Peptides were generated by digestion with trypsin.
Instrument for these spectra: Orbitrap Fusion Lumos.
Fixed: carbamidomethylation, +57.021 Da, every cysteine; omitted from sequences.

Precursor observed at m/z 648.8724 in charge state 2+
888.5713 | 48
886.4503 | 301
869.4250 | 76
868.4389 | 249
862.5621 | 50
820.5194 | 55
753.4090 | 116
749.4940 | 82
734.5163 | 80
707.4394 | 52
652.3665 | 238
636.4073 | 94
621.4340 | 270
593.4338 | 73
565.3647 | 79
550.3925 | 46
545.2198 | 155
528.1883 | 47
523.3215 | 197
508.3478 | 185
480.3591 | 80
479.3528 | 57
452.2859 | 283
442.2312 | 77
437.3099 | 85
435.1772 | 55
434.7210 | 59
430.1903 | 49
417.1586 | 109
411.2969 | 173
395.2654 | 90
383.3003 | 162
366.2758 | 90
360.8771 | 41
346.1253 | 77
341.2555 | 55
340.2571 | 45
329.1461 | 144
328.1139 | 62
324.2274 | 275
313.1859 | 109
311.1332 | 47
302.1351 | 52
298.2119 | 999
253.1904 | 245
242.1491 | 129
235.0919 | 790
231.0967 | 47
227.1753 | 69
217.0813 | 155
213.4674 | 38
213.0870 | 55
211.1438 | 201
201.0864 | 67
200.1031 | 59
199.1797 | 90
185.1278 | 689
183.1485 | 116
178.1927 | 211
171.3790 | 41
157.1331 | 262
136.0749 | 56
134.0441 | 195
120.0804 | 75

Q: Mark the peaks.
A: 134.0441 [y1] | 157.1331 [a2] | 183.1485 [int(LP-CO)] | 185.1278 [b2] | 199.1797 [int(LL-CO)] | 200.1031 [int(QA)] | 201.0864 [int(AE)] | 211.1438 [int(LP)] | 213.0870 [int(ET-H2O)] | 217.0813 [y2-H2O] | 227.1753 [int(LL)] | 231.0967 [int(ET)] | 235.0919 [y2] | 242.1491 [int(LQ)] | 298.2119 [b3] | 302.1351 [int(AET)] | 311.1332 [int(QAE-H2O)] | 313.1859 [int(LQA)] | 324.2274 [int(LLP)] | 329.1461 [int(QAE)] | 346.1253 [y3-H2O] | 383.3003 [a4] | 395.2654 [int(ALLP)] | 411.2969 [b4] | 417.1586 [y4-H2O] | 430.1903 [int(QAET)] | 437.3099 [int(LLPL)] | 442.2312 [int(LQAE)] | 452.2859 [int(PLLQ)] | 508.3478 [b5] | 523.3215 [int(PLLQA)] | 545.2198 [y5-H2O] | 593.4338 [a6] | 621.4340 [b6] | 652.3665 [int(PLLQAE)] | 734.5163 [b7] | 868.4389 [y8-H2O] | 869.4250 [y8-NH3] | 886.4503 [y8]

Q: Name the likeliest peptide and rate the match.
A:
1. IALLPLLQAETD: 99%

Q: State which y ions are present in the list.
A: y1, y2 and y8.

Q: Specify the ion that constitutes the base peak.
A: The annotation at m/z 298.2119 is b3, which stands for the first 3 residues (IAL), charge 1+.

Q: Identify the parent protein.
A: NADH dehydrogenase [ubiquinone] 1 alpha subcomplex subunit 13 (NDUFA13, Q9P0J0), residues 69 to 80.